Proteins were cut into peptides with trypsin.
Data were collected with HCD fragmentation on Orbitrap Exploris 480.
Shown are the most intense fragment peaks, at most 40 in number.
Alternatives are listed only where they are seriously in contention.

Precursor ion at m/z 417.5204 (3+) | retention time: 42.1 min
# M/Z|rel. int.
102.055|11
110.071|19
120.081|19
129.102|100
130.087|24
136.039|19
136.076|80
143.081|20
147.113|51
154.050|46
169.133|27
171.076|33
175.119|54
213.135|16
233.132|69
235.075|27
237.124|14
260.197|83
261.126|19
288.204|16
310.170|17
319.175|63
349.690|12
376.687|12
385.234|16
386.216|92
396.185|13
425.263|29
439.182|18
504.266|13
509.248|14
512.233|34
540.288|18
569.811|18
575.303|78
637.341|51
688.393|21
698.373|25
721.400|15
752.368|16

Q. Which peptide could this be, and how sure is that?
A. SM(ox)YTDPDHLR (high, 99%)

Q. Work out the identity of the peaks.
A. y1 = 175.12, y2 = 288.20, y3 = 425.26, y3(2+) = 213.14, y4 = 540.29, y5 = 637.34, y5(2+) = 319.18, y6 = 752.37, y6(2+) = 376.69, b2 = 235.08, y5-H2O(2+) = 310.17, b2-CH4SO = 171.08, p-CH4SO(3+) = 396.19, imm. H = 110.07, imm. Y = 136.08

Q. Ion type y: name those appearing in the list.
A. y1, y2, y3, y4, y5 and y6.

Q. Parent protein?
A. Tryptophan--tRNA ligase (trpS2, A0A6N2XF02, Bacteroides intestinalis), residues 227 to 236.